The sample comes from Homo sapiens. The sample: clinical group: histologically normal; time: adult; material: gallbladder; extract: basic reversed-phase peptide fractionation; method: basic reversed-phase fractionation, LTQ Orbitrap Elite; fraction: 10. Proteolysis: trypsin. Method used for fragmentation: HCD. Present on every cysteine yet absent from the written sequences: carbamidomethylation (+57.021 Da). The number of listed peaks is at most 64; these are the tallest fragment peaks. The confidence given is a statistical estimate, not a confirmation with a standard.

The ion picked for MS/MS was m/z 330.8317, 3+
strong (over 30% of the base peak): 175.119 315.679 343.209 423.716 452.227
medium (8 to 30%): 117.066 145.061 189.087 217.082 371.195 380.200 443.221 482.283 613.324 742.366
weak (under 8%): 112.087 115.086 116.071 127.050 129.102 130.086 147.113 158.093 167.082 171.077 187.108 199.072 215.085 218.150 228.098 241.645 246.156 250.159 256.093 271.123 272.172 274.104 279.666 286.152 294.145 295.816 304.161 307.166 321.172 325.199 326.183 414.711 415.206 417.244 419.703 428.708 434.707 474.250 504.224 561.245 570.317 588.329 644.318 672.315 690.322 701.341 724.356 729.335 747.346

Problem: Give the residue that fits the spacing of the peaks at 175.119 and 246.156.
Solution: With a residue mass of 71.037, alanine (A) matches the gap of 71.037.

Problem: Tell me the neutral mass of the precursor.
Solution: In daltons, 989.473, from (m/z − 1.00728) × 3.

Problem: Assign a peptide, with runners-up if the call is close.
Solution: SGSEMRPAR (0.99)

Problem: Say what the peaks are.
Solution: y8^2+ at 452.23 | y5^2+ at 315.68 | y7^2+ at 423.72 | y3 at 343.21 | y1 at 175.12 | y5-NH3 at 613.32 | a2 at 117.07 | y8-H2O^2+ at 443.22 | b2 at 145.06 | y4-NH3 at 482.28 | y6^2+ at 380.20 | int(SE-CO) at 189.09 | int(SE) at 217.08 | y6-NH3 at 742.37 | y6-H2O^2+ at 371.20 | int(GSE-H2O) at 256.09 | y3-NH3 at 326.18 | y1-NH3 at 158.09 | b2-H2O at 127.05 | y5-NH3^2+ at 307.17 | y4^2+ at 250.16 | immonium R-NH3 at 112.09 | y7-H2O^2+ at 414.71 | int(GSE) at 274.10 | int(SE-H2O) at 199.07 | y2 at 246.16 | int(SEMR) at 504.22 | y3-H2O at 325.20 | y7-NH3^2+ at 415.21 | y4-NH3^2+ at 241.65

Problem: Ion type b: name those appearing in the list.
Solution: b2.

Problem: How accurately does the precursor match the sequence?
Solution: A theoretical m/z of 330.8310 puts the error at +2.0 ppm.

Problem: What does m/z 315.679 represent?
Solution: The identity of the m/z 315.679 peak is y5^2+: the last 5 residues (MRPAR), charge 2+.

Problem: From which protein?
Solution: Sorbin and SH3 domain-containing protein 1 (SORBS1, Q9BX66), residues 791 to 799.